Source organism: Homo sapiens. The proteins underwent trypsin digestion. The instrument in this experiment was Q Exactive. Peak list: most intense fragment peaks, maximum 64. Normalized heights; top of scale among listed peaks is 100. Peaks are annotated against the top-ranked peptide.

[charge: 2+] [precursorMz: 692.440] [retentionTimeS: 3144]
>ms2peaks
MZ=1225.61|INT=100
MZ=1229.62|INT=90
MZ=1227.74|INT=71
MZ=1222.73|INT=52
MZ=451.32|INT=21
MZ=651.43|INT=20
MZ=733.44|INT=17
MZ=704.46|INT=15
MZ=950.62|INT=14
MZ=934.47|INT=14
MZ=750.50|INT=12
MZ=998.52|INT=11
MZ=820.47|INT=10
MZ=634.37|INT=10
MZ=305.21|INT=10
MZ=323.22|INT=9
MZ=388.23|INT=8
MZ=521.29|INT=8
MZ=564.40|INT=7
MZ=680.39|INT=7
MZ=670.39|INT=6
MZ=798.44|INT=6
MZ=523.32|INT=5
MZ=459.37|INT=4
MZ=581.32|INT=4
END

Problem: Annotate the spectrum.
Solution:
305.21 whole tag
451.32 y1
521.29 b2
564.40 y2
634.37 b3
651.43 y3
733.44 b4
750.50 y4
820.47 b5
950.62 y6

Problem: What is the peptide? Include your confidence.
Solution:
  (+304.21)-ESIVSLK(+304.21) (99%)

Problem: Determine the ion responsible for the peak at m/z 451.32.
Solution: m/z 451.32 represents y1, namely the last residue (K), charge 1+.

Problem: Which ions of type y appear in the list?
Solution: y1, y2, y3, y4 and y6.

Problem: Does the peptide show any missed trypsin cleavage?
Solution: None present.